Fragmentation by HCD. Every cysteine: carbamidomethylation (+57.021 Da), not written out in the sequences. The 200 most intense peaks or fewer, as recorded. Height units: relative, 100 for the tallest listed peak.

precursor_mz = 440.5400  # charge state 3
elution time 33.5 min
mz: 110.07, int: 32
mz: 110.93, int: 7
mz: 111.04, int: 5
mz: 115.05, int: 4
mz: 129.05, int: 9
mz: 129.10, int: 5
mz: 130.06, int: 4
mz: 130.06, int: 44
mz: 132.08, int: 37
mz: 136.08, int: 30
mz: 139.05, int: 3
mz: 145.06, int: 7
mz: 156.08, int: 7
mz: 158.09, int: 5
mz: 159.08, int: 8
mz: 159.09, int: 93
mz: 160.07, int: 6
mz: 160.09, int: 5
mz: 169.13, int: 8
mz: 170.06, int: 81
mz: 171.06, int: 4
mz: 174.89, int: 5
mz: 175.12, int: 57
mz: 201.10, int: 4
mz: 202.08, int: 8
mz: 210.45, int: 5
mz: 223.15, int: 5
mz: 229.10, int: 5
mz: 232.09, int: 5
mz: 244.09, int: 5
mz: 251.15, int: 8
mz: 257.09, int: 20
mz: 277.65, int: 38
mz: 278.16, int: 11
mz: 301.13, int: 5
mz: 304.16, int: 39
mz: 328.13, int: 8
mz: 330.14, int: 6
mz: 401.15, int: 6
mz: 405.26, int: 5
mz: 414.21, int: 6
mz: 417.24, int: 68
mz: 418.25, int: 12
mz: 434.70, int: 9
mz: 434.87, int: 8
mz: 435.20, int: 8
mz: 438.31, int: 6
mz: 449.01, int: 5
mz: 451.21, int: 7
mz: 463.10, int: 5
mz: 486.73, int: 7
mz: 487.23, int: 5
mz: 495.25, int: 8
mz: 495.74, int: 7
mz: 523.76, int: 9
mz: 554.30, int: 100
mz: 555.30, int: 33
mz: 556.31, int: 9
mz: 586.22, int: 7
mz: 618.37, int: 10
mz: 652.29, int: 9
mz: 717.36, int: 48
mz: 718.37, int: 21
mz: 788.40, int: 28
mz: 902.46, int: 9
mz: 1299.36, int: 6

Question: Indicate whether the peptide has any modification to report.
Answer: Nope.

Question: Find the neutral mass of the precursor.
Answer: Evaluating 3 × (m/z − 1.00728) gives 1318.598 Da.

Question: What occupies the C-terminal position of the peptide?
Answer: Arginine [R].

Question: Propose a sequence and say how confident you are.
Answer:
- WSGSNAYHIER, confident

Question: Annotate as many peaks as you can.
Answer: 110.07 -> H immonium, 136.08 -> Y immonium, 145.06 -> internal SG, 158.09 -> y1-17, 159.09 -> W immonium, 160.09 -> W immonium isotope, 175.12 -> y1, 202.08 -> internal SN, 223.15 -> internal HI-28, 232.09 -> internal SGS, 251.15 -> internal HI, 277.65 -> y4^2+, 278.16 -> y4^2+ isotope, 301.13 -> internal YH, 304.16 -> y2, 330.14 -> internal GSNA, 414.21 -> internal YHI, 417.24 -> y3, 418.25 -> y3 isotope, 434.87 -> precursor-17^3+, 435.20 -> precursor-17^3+ isotope, 486.73 -> y8-17^2+, 495.25 -> y8^2+, 523.76 -> y9^2+, 554.30 -> y4, 555.30 -> y4 isotope, 556.31 -> y4 2nd isotope, 586.22 -> b6-17, 717.36 -> y5, 718.37 -> y5 isotope, 788.40 -> y6

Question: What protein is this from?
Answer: Beta-crystallin A3 (CRYBA1, P05813), residues 99 to 109.

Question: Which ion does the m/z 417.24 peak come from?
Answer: mz=417.24; ion=y3; description=the last 3 residues (IER), charge 1+

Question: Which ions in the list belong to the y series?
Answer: y1, y2, y3, y4, y5, y6, y8 and y9.